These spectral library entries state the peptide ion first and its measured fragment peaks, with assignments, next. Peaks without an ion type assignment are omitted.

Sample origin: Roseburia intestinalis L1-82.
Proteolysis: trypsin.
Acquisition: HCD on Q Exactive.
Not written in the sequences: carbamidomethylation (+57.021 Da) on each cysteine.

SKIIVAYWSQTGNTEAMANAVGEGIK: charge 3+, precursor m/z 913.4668
> 198.087 = 6 = int SQ-H2O
> 198.123 = 9 = b2-H2O
> 199.107 = 8 = b2-NH3
> 199.180 = 12 = int II-CO
> 203.085 = 8 = int AM
> 203.102 = 8 = int TE-CO
> 207.113 = 8 = int AY-CO
> 212.103 = 7 = int QT-H2O
> 213.087 = 8 = int TE-H2O
> 213.160 = 10 = int IV
> 216.098 = 28 = int SQ
> 216.134 = 52 = b2
> 227.175 = 14 = int II
> 230.113 = 7 = int QT
> 231.097 = 12 = int TE
> 235.108 = 8 = int AY
> 244.093 = 14 = int GEG
> 257.124 = 10 = int ANA
> 260.197 = 8 = y2
> 273.119 = 16 = int TGN
> 284.197 = 10 = int IVA
> 285.155 = 8 = int NAV
> 302.135 = 10 = int TEA
> 311.207 = 25 = b3-H2O
> 317.146 = 7 = int SQT
> 317.218 = 39 = y3
> 322.155 = 11 = int YW-CO
> 326.244 = 11 = int IIV
> 329.218 = 45 = b3
> 334.176 = 8 = int VAY
> 350.150 = 15 = int YW
> 355.270 = 6 = int KII
> 357.176 = 8 = int AVGE
> 374.167 = 6 = int SQTG
> 388.165 = 6 = int AMAN
> 397.280 = 7 = int IIVA
> 414.307 = 13 = a4
> 421.186 = 7 = int AYW
> 428.251 = 9 = y4-H2O
> 442.302 = 33 = b4
> 446.261 = 17 = y4
> 454.339 = 6 = int KIIV
> 503.283 = 100 = y5
> 513.376 = 13 = a5
> 541.371 = 47 = b5
> 602.351 = 47 = y6
> 612.408 = 31 = b6
> 673.387 = 33 = y7
> 770.406 = 7 = y8-NH3
> 775.470 = 31 = b7
> 787.430 = 69 = y8
> 831.414 = 6 = b15-NH3^2
> 858.467 = 99 = y9
> 880.418 = 17 = y18-H2O^2
> 961.553 = 20 = b8
> 989.508 = 72 = y10
> 1043.517 = 6 = y11-NH3
> 1048.582 = 6 = b9
> 1060.546 = 98 = y11
> 1171.567 = 5 = y12-H2O
> 1172.568 = 6 = y12-NH3
> 1176.649 = 9 = b10
> 1189.589 = 40 = y12
> 1277.686 = 7 = b11
> 1290.639 = 19 = y13
> 1404.675 = 9 = y14
> 1444.680 = 13 = y15-NH3
> 1461.703 = 22 = y15
> 1545.724 = 7 = y16-NH3
> 1562.748 = 15 = y16
> 1777.839 = 5 = y18
> 1778.837 = 6 = y18 iso1
Confidence: firm, 99%

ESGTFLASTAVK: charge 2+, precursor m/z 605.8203
> 84.045 = 22 = Imm-E-H2O
> 84.081 = 42 = Imm-K-NH3
> 86.097 = 100 = Imm-L/I
> 102.055 = 21 = a1
> 120.081 = 53 = Imm-F
> 129.102 = 53 = y1-H2O
> 130.086 = 16 = y1-NH3
> 147.113 = 32 = y1
> 189.087 = 16 = a2
> 199.071 = 16 = b2-H2O
> 217.082 = 10 = b2
> 242.113 = 7 = int AST-H2O
> 246.108 = 4 = a3
> 246.181 = 12 = y2
> 256.092 = 5 = b3-H2O
> 260.124 = 6 = int AST
> 317.218 = 12 = y3
> 331.161 = 8 = int ASTA
> 357.140 = 29 = b4-H2O
> 359.191 = 5 = int STAV
> 418.266 = 7 = y4
> 504.208 = 6 = b5-H2O
> 505.297 = 22 = y5
> 576.335 = 48 = y6
> 689.419 = 43 = y7
> 836.486 = 27 = y8
> 937.528 = 5 = y9
> 994.556 = 8 = y10
Confidence: firm, 99%

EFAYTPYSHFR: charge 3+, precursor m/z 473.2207
> 102.055 = 9 = a1
> 110.072 = 13 = Imm-H
> 120.081 = 62 = Imm-F
> 136.076 = 100 = Imm-Y
> 158.092 = 2 = y1-NH3
> 171.113 = 8 = int TP-CO
> 175.119 = 14 = y1
> 181.097 = 4 = int TP-H2O
> 199.108 = 4 = int TP
> 207.113 = 28 = int AY-CO
> 225.098 = 6 = int SH
> 230.127 = 2 = y3^2
> 233.128 = 17 = int PY-CO
> 235.107 = 17 = int AY
> 237.123 = 11 = int YT-CO
> 247.110 = 3 = int YT-H2O
> 249.123 = 26 = a2
> 259.107 = 7 = b2-H2O
> 261.123 = 4 = int PY
> 265.118 = 7 = int YT
> 277.118 = 5 = b2
> 322.187 = 7 = y2
> 330.145 = 3 = b3-H2O
> 336.156 = 3 = int AYT
> 355.174 = 5 = y5^2
> 362.172 = 2 = int YTP
> 394.696 = 3 = y6-H2O^2
> 403.701 = 45 = y6^2
> 433.211 = 4 = int AYTP
> 442.217 = 11 = y3-NH3
> 445.218 = 4 = y7-H2O^2
> 454.224 = 11 = y7^2
> 459.247 = 6 = y3
> 526.753 = 3 = y8-H2O^2
> 529.253 = 2 = y4-NH3
> 546.278 = 32 = y4
> 709.341 = 24 = y5
> 789.371 = 2 = y6-NH3
> 806.394 = 34 = y6
> 907.440 = 3 = y7
Confidence: good, 90%

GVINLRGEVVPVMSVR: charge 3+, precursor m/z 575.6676
> 129.102 = 27 = a2
> 157.097 = 7 = b2
> 158.092 = 2 = y1-NH3
> 159.113 = 1 = int SV-CO
> 169.133 = 21 = int VP-CO
> 175.119 = 15 = y1
> 187.071 = 1 = int GE
> 187.107 = 2 = int SV
> 197.128 = 16 = int VP
> 200.139 = 2 = int IN-CO
> 201.123 = 2 = int EV-CO
> 228.134 = 4 = int IN
> 229.118 = 1 = int EV
> 242.186 = 1 = a3
> 257.160 = 2 = y2-NH3
> 270.180 = 2 = b3
> 274.187 = 2 = y2
> 286.140 = 1 = int GEV
> 328.168 = 2 = int PVM
> 341.218 = 3 = int INL
> 344.192 = 3 = y3-NH3
> 344.694 = 27 = y6^2
> 361.219 = 6 = y3
> 415.200 = 2 = int PVMS
> 420.241 = 2 = b8^2
> 475.232 = 3 = y4-NH3
> 492.260 = 35 = y4
> 591.328 = 17 = y5
> 614.844 = 2 = y11^2
> 653.409 = 3 = b6
> 671.352 = 2 = y6-NH3
> 671.388 = 2 = y12^2
> 688.380 = 100 = y6
> 728.408 = 12 = y13^2
> 784.950 = 21 = y14^2
> 787.449 = 4 = y7
> 811.479 = 3 = a8
> 839.473 = 32 = b8
> 886.519 = 2 = y8
> 910.546 = 9 = a9
> 921.520 = 1 = b9-NH3
> 938.541 = 40 = b9
> 1009.616 = 15 = a10
> 1037.610 = 14 = b10
> 1072.584 = 1 = y10
Confidence: firm, 99%

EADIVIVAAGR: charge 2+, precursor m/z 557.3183
> 84.045 = 9 = Imm-E-H2O
> 86.097 = 100 = Imm-L/I
> 88.040 = 15 = Imm-D
> 101.071 = 2 = int AG-CO
> 102.055 = 11 = a1
> 112.087 = 2 = Imm-R-NH3
> 115.087 = 2 = int AA-CO
> 129.066 = 1 = int AG
> 143.081 = 1 = int AA
> 143.118 = 4 = int VA-CO
> 158.092 = 4 = y1-NH3
> 159.076 = 1 = int AD-CO
> 171.113 = 2 = int VA
> 173.092 = 17 = a2
> 175.119 = 12 = y1
> 183.076 = 15 = b2-H2O
> 185.165 = 13 = int IV-CO
> 187.071 = 2 = int AD
> 201.087 = 6 = b2
> 201.123 = 15 = int DI-CO
> 213.159 = 9 = int IV
> 215.113 = 4 = y2-NH3
> 229.118 = 8 = int DI
> 232.140 = 5 = y2
> 242.150 = 1 = int VAA
> 284.196 = 2 = int IVA
> 286.151 = 3 = y3-NH3
> 298.103 = 29 = b3-H2O
> 300.155 = 3 = int ADI
> 303.177 = 9 = y3
> 312.227 = 1 = int VIV
> 316.113 = 29 = b3
> 328.186 = 3 = int DIV
> 355.234 = 1 = int IVAA
> 357.189 = 3 = y4-NH3
> 374.214 = 21 = y4
> 383.264 = 1 = int VIVA
> 399.223 = 1 = int ADIV
> 401.202 = 8 = a4
> 411.187 = 14 = b4-H2O
> 429.197 = 8 = b4
> 441.271 = 1 = int DIVI
> 456.255 = 2 = y5-NH3
> 473.282 = 34 = y5
> 500.271 = 2 = a5
> 510.256 = 5 = b5-H2O
> 528.266 = 5 = b5
> 569.339 = 1 = y6-NH3
> 586.366 = 66 = y6
> 685.434 = 57 = y7
> 798.518 = 8 = y8
> 913.546 = 11 = y9
> 984.579 = 1 = y10
Confidence: firm, 99%